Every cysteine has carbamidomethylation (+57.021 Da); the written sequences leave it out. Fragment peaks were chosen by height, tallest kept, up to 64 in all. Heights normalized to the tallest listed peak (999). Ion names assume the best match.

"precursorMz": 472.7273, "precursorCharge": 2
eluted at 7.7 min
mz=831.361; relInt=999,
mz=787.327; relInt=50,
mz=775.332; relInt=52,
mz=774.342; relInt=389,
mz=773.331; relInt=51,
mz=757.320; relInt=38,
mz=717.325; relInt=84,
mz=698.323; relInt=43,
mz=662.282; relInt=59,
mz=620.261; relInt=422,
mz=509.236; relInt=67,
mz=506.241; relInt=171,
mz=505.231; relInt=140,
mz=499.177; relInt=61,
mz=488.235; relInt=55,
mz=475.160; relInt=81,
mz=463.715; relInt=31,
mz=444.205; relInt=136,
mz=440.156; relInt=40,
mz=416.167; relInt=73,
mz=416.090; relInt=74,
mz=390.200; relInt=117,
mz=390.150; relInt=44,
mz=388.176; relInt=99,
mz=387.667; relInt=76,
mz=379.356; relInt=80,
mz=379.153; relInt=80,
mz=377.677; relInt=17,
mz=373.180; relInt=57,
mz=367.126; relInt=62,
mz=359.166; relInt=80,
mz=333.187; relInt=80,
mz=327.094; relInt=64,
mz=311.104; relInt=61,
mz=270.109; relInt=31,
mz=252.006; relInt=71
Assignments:
333.19 → y3+
505.23 → y5+
620.26 → y6+
717.33 → y7+
359.17 → y7++
774.34 → y8+
387.67 → y8++
831.36 → y9+
373.18 → y4-NH3+
757.32 → y8-NH3+
379.15 → y8-NH3++
463.72 → p-H2O++
270.11 → internal-GPD
Peptide: LGGPDN[Deamidated]GGTR (probable, 95%)
Bond coverage: 6 of 9; Measured neutral mass: 943.440 Da

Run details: This one is from Flavobacterium johnsoniae. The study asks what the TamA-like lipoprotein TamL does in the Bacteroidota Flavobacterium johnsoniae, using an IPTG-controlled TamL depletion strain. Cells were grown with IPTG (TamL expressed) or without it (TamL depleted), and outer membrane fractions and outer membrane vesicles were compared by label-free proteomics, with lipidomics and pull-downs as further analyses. The sample: medium: CYE medium. Digestion protease: trypsin. Acquisition was done on timsTOF Pro.